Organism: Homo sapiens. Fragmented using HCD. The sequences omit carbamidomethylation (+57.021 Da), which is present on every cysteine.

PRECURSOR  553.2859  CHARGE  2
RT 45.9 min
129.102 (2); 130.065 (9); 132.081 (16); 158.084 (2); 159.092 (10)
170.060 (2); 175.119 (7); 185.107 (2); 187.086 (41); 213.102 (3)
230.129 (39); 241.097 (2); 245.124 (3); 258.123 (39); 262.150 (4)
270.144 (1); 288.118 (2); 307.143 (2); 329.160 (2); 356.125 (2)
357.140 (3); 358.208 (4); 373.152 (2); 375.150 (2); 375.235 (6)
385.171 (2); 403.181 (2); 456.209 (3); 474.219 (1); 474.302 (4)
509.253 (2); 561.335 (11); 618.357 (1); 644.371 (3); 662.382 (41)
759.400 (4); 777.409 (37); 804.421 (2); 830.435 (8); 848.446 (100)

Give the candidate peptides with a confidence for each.
#1 AWADTSVLSR [near certain]

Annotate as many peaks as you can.
175.119 y1, 262.150 y2, 375.235 y3, 474.302 y4, 561.335 y5, 662.382 y6, 777.409 y7, 848.446 y8, 258.123 b2, 329.160 b3, 245.124 y2-NH3, 358.208 y3-NH3, 644.371 y6-H2O, 759.400 y7-H2O, 830.435 y8-H2O, 509.253 y9-NH3^2, 230.129 a2, 288.118 int ADT, 373.152 int WAD, 375.150 int ADTS, 403.181 int DTSV, 159.092 imm W